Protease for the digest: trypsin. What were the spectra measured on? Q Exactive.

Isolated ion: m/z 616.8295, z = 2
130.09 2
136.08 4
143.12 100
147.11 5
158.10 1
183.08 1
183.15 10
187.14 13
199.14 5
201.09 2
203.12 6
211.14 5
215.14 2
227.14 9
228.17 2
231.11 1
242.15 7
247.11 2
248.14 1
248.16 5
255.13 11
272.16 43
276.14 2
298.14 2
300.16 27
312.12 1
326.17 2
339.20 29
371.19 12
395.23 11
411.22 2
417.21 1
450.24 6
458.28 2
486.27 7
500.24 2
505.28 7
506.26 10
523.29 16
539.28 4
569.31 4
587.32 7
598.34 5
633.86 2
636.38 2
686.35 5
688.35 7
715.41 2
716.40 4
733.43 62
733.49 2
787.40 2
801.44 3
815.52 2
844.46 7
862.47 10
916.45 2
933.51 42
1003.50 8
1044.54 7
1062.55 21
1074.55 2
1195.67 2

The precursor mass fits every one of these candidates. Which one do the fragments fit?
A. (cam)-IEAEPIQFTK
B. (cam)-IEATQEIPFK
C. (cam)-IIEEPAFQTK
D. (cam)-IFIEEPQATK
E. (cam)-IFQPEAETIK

A
The matched b and y ions number 12 for A, 6 for B, 4 for C, 3 for D and 2 for E.

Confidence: 0.90
Assignments:
130.09 → y1-NH3
143.12 → a1
147.11 → y1
183.08 → int EA-H2O
183.15 → int PI-CO
201.09 → int EA
211.14 → int PI
242.15 → int IQ
248.14 → int QF-CO
248.16 → y2
272.16 → a2
276.14 → int QF
298.14 → int AEP
300.16 → b2
339.20 → int PIQ
371.19 → b3
395.23 → y3
411.22 → int AEPI
486.27 → int PIQF
500.24 → b4
505.28 → y4-H2O
506.26 → y4-NH3
523.29 → y4
587.32 → int PIQFT
636.38 → y5
715.41 → y6-H2O
716.40 → y6-NH3
733.43 → y6
844.46 → y7-H2O
862.47 → y7
933.51 → y8
1044.54 → y9-H2O
1062.55 → y9